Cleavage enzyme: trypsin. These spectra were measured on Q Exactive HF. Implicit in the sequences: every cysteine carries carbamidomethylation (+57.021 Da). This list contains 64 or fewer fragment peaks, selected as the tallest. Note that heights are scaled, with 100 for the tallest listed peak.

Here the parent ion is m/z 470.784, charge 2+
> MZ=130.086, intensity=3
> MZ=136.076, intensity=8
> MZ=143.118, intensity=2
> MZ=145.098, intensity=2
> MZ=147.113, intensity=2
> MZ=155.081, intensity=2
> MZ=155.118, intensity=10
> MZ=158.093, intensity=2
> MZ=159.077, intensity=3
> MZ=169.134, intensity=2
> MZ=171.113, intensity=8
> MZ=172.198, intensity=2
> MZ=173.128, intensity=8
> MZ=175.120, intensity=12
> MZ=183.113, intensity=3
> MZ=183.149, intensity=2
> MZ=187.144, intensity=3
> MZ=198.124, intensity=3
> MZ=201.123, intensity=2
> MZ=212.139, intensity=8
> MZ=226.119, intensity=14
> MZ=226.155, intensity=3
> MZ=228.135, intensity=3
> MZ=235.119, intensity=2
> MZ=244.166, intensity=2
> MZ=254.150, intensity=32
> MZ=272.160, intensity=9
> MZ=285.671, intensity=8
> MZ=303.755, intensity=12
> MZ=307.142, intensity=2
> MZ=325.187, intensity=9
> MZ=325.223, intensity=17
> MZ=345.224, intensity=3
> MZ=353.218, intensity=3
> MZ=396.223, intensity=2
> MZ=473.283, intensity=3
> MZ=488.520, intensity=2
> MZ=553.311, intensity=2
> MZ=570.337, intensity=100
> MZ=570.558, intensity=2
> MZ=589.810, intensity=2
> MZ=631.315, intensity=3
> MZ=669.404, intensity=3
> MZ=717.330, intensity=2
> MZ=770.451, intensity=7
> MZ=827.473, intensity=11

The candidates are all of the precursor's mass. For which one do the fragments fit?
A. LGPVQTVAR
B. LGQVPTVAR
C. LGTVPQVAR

C, that is, LGTVPQVAR.

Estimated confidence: 99%
Matched peaks: 570.337 y5 | 254.150 b3-H2O | 226.119 internal PQ | 175.120 y1 | 827.473 y8 | 325.187 internal VPQ | 272.160 b3 | 171.113 b2 | 173.128 internal TV-CO | 285.671 y5^2 | 770.451 y7 | 159.077 internal GT | 473.283 y4 | 669.404 y6 | 228.135 internal QV | 183.113 internal TV-H2O | 345.224 y3 | 198.124 internal PQ-CO | 353.218 b4-H2O | 158.093 y1-NH3 | 553.311 y5-NH3 | 396.223 internal PQVA | 201.123 internal TV | 244.166 a3 | 143.118 a2